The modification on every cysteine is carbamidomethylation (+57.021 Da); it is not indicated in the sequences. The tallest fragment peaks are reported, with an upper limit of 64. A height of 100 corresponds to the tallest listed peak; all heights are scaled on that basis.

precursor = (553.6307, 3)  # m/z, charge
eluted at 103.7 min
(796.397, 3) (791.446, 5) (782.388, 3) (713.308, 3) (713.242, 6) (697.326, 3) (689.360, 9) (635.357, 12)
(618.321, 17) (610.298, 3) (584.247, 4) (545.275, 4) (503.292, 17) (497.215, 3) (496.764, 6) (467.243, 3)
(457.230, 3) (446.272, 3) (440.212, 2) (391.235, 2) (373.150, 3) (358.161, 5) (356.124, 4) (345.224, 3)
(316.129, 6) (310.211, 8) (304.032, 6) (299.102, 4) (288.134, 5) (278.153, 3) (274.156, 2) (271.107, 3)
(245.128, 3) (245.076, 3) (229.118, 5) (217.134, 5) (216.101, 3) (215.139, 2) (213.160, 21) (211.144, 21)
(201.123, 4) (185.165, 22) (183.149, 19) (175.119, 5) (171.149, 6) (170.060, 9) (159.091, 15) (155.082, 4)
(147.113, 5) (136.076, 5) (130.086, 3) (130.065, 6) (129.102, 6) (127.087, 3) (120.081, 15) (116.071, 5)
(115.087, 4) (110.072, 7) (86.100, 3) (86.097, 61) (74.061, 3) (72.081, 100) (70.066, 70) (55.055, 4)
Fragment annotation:
imm. P 70.066
imm. V 72.081
imm. T 74.061
imm. L/I 86.097
imm. F 120.081
GP-CO internal 127.087
GP internal 155.082
y1 175.119
a2 185.165
LD-CO internal 201.123
b2 213.160
PF-CO internal 217.134
LD internal 229.118
DE internal 245.076
PF internal 245.128
y3 345.224
LDE internal 358.161
y4 446.272
LDEV internal 457.230
y9^2 467.243
y5 503.292
y6 618.321
y7 689.360
Best candidate: VLLDEVGPFADGTAVR (confidence 99%)
PTMs: none
Mass error: +1.6 ppm
Explained intensity: 63%
Bond coverage: 8 of 15
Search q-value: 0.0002
Source protein: Threonine dehydratase (CNAG_07529, J9VIL5)
Neutral mass: 1657.870 Da

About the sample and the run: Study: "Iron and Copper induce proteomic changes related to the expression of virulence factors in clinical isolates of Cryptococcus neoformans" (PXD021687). The biological material was derived from Cryptococcus neoformans VNI. Sample conditions: strain: clinical isolate 2807 (VNI); material: cytoplasmic protein extract of yeast cells; medium: minimal medium. Protease used: trypsin. The mass spectrometer used for acquisition was Q Exactive HF.